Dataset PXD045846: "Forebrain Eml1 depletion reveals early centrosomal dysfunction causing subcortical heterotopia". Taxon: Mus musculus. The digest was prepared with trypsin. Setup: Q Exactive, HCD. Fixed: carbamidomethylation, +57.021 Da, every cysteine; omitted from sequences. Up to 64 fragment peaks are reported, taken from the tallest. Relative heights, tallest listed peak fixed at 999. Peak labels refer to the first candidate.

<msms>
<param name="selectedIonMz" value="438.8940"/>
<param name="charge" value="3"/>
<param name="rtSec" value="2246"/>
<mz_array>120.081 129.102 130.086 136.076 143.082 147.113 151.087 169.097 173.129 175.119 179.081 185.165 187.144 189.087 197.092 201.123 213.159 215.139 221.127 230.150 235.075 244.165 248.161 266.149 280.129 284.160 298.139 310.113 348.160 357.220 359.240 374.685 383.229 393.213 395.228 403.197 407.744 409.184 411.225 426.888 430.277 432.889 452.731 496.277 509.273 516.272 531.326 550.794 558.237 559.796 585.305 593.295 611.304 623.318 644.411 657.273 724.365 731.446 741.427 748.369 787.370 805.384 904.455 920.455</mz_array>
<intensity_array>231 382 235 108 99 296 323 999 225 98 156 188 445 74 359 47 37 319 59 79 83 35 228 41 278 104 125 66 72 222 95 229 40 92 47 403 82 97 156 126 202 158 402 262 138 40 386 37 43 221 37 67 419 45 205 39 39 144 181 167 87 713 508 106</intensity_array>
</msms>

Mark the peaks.
ion	m/z
y_1	147.113
y_2	248.161
y_3	411.225
y_5²⁺	284.160
b_6	748.369
b_7	805.384
b_8	904.455
y_1-H2O	129.102
y_1-NH3	130.086
y_2-H2O	230.150
y_3-H2O	393.213
b_7-H2O	787.370
p-H2O³⁺	432.889
immonium F	120.081
immonium Y	136.076

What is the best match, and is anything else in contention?
CLFVDLGVYTK
Reliability: 90%
Alternatives: n/a

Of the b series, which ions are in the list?
b6, b7 and b8.

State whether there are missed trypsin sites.
No missed cleavages.

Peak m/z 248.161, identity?
m/z 248.161 corresponds to y_2, i.e. the last 2 residues (TK), charge 1+.